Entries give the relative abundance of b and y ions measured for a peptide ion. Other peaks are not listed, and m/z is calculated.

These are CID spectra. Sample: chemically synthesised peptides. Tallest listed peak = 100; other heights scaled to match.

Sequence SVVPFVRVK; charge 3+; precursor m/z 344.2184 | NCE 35
[187.108,10] b2|[286.176,2] b3
[373.240,15] y6++|[422.774,100] y7++
[472.308,1] y8++

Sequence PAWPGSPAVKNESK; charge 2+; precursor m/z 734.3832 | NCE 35
[234.145,3] y2|[355.176,26] b3
[452.229,3] b4|[477.230,4] y4
[509.251,4] b5|[553.293,1] b11++
[557.299,16] y11++|[596.283,8] b6
[605.325,7] y5|[617.814,1] b12++
[650.338,60] y12++|[661.330,4] b13++
[685.857,6] y13++|[693.336,1] b7
[704.394,4] y6|[863.441,5] b9
[872.484,17] y8|[959.516,3] y9
[991.536,2] b10|[1016.537,8] y10
[1113.590,100] y11|[1234.621,8] b12
[1299.669,2] y12|[1321.654,1] b13

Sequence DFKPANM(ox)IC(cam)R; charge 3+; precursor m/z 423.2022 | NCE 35
[175.119,4] y1|[224.620,2] y3++
[263.103,16] b2|[298.138,9] y4++
[335.150,22] y2|[337.169,4] b6++
[355.160,4] y5++|[390.678,8] y6++
[391.198,5] b3|[410.687,39] b7++
[439.205,11] y7++|[448.234,26] y3
[467.229,5] b8++|[488.250,2] b4
[503.252,100] y8++|[547.244,2] b9++
[559.287,3] b5|[576.786,2] y9++
[595.269,13] y4|[673.330,5] b6
[820.366,2] b7

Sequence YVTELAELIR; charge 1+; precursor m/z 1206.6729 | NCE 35
[364.187,3] b3|[401.287,27] y3
[493.229,6] b4|[530.330,7] y4
[601.367,5] y5|[606.313,12] b5
[677.350,11] b6|[714.451,100] y6
[806.393,25] b7|[843.493,11] y7
[919.477,23] b8|[944.541,4] y8
[1032.561,4] b9|[1043.609,7] y9

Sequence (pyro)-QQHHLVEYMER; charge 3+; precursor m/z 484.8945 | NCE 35
[175.119,9] y1|[218.105,2] y3++
[240.098,5] b2|[257.611,2] b4++
[299.636,8] y4++|[304.162,17] y2
[314.154,19] b5++|[363.688,44] b6++
[377.157,7] b3|[413.692,4] y6++
[428.209,66] b7++|[435.202,38] y3
[470.234,6] y7++|[509.741,24] b8++
[514.216,31] b4|[538.763,7] y8++
[575.261,2] b9++|[598.265,75] y4
[607.293,14] y9++|[627.300,42] b5
[639.782,3] b10++|[726.368,21] b6
[727.308,100] y5|[826.376,9] y6
[855.411,16] b7|[939.460,2] y7
[1018.474,3] b8